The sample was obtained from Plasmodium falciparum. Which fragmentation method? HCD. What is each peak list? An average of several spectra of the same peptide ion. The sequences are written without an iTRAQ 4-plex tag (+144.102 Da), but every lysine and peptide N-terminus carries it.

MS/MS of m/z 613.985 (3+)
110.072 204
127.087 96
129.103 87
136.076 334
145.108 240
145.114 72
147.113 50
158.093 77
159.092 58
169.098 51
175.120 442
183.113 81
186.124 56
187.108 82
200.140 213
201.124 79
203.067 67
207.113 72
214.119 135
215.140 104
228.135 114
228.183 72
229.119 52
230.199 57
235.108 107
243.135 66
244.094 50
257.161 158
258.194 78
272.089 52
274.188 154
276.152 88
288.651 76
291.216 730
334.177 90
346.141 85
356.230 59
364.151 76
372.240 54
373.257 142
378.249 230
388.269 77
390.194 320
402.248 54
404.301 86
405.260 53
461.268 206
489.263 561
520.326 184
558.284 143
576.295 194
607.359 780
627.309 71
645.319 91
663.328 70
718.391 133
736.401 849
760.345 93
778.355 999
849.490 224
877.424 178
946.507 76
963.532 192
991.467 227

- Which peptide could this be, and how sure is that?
  MNVSSDVNIESFVVR, 99%

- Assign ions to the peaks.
  778.355	b6
736.401	y6
607.359	y5
489.263	b3
175.120	y1
390.194	b2
145.108	whole tag
991.467	b8
849.490	y7
200.140	int NI-CO
461.268	a3
576.295	b4
963.532	y8
520.326	y4
877.424	b7
257.161	y2-NH3
274.188	y2
558.284	b4-H2O
373.257	y3
214.119	int NV
718.391	y6-H2O
228.135	int NI
235.108	int SF
215.140	int IE-CO
760.345	b6-H2O
645.319	b5-H2O
334.177	int SFV
276.152	b1
346.141	int ESF-H2O
187.108	int VS
158.093	y1-NH3
364.151	int ESF
946.507	y8-NH3
207.113	int SF-CO
663.328	b5
203.067	int SD
243.135	int IE
356.230	y3-NH3
186.124	int NV-CO
169.098	int VS-H2O

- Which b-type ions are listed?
  b1, b2, b3, b4, b5, b6, b7 and b8.

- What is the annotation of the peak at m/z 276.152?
  m/z 276.152 is labelled b1, which refers to the first residue (M), charge 1+.

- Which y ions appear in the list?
  y1, y2, y3, y4, y5, y6, y7 and y8.